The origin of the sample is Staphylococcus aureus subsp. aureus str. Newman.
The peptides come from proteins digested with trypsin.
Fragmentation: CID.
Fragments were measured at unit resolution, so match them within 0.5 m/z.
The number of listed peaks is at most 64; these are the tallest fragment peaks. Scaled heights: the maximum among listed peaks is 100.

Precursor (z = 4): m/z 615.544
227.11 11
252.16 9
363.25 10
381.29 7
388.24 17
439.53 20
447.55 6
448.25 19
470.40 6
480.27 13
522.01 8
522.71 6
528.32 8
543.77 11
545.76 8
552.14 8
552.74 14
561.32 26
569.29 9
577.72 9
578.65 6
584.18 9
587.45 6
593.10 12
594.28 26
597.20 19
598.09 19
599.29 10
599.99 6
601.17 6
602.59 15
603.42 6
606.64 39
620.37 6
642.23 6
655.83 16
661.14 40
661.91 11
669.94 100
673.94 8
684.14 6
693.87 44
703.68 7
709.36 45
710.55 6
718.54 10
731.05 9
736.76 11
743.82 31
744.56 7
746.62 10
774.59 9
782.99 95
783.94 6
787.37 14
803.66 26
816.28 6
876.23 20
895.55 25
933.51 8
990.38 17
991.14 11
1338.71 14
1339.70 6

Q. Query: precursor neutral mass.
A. That works out to 2458.147 Da: (m/z − 1.00728) × 4.

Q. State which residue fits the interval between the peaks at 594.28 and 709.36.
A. The difference is 115.08, which corresponds to aspartate (D), residue mass 115.03.

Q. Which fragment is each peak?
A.
669.94 b10++
782.99 b12++
709.36 y6
561.32 y9++
594.28 y5
895.55 y7
876.23 b13++
448.25 b3
990.38 b15++
1338.71 b10
480.27 y4
363.25 y3-H2O
718.54 b11++
252.16 y2
933.51 b14++
381.29 y3
620.37 b9++
710.55 y6 isotope
1339.70 b10 isotope
599.99 y14+++

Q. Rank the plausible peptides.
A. WFNTNYHYIVPEWDNVEPK(+8) 0.99

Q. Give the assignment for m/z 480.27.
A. The ion y4 gives the peak at m/z 480.27; it corresponds to the last 4 residues (VEPK), charge 1+.

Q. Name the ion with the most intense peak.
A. The ion b10++ gives the peak at m/z 669.94; it corresponds to the first 10 residues (WFNTNYHYIV), charge 2+.

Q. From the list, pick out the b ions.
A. b3, b9, b10, b11, b12, b13, b14 and b15.